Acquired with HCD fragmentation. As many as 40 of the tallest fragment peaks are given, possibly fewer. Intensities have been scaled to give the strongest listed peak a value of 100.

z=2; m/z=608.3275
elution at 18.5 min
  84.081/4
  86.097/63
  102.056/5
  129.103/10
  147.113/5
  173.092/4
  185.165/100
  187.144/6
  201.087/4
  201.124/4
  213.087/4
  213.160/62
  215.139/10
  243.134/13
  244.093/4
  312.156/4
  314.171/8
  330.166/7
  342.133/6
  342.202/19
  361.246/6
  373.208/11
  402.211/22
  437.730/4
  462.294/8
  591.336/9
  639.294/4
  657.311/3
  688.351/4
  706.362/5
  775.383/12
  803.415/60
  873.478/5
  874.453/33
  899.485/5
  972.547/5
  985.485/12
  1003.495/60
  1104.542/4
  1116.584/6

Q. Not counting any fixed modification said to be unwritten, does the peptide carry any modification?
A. Modifications to report: none.

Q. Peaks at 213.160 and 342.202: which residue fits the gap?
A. The residue mass of glutamate (E) is 129.043, which matches the gap of 129.042.

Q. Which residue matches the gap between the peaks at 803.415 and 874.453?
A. A gap of 71.038 fits alanine (A), residue mass 71.037.

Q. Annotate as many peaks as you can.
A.
147.113  y1
361.246  y3
462.294  y4
591.336  y5
706.362  y6
803.415  y7
402.211  y7++
874.453  y8
437.730  y8++
1003.495  y9
1116.584  y10
213.160  b2
342.202  b3
129.103  y1-H2O
688.351  y6-H2O
985.485  y9-H2O
185.165  a2
173.092  internal EA-CO
187.144  internal TL-CO
201.087  internal EA
213.087  internal PD
215.139  internal TL
243.134  internal LE
314.171  internal LEA
342.133  internal PDE
657.311  internal PDETTL
84.081  Imm-K-NH3
86.097  Imm-L/I
102.056  Imm-E

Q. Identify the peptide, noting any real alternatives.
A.
1. VLEAPDETTLK [very strong]